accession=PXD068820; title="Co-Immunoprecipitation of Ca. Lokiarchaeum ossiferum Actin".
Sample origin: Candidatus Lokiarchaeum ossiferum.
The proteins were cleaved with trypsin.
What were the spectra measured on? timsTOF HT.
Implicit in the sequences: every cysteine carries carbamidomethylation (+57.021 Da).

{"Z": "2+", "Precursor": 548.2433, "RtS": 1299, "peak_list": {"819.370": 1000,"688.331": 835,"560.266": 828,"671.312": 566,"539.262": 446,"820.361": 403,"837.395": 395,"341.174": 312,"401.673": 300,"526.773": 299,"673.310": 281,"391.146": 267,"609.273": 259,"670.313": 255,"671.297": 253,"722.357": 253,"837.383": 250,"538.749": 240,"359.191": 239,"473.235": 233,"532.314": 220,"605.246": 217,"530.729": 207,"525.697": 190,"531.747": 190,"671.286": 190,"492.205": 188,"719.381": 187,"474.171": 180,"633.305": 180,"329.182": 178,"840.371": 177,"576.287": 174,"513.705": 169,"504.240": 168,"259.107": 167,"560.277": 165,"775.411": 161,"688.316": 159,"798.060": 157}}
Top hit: EFMQSNPDK
Reliability: very strong
Elemental formula: C46H70N12O17S
Theoretical neutral mass: 1094.4703 Da
Share of listed intensity explained: 37%
Cleavages seen: 5 of 8
From protein: Vitamin B12 import ATP-binding protein BtuD (NEF87_001423, A0ABY6HP87)
Protein positions: 210-218
Species: Candidatus Lokiarchaeum
Measured neutral mass: 1094.472 Da
Residues the ladder does not order: E1-F2, P7-K9
Assigned peaks: 259.11 [b2-H2O], 359.19 [y3], 401.67 [y7-NH3(2+)], 473.24 [y4], 560.27 [y5], 605.25 [b5-H2O], 670.31 [y6-H2O], 671.30 [y6-NH3], 688.33 [y6], 819.37 [y7]